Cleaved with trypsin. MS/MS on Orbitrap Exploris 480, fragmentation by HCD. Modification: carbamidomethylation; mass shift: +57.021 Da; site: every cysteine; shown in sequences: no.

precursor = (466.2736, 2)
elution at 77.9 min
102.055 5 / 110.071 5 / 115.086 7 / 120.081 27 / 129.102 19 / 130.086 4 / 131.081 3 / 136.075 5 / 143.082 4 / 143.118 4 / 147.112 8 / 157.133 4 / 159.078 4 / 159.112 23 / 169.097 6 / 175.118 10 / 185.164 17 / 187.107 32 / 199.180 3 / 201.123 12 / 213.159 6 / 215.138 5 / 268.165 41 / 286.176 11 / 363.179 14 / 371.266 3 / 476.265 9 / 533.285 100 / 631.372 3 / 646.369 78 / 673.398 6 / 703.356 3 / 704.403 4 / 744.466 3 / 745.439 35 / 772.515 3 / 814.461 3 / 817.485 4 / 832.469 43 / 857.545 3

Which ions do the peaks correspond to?
175.118	y1 +R
363.179	y3 +GM
476.265	y4 +I
533.285	y5 +G
646.369	y6 +I
745.439	y7 +V
832.469	y8 +S
187.107	b2 +VS
286.176	b3 +V
814.461	y8-H2O
169.097	b2-H2O
268.165	b3-H2O
159.112	a2
185.164	internal VI-CO
213.159	internal VI

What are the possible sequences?
VSVIGIGMR [99%]

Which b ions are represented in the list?
b2 and b3.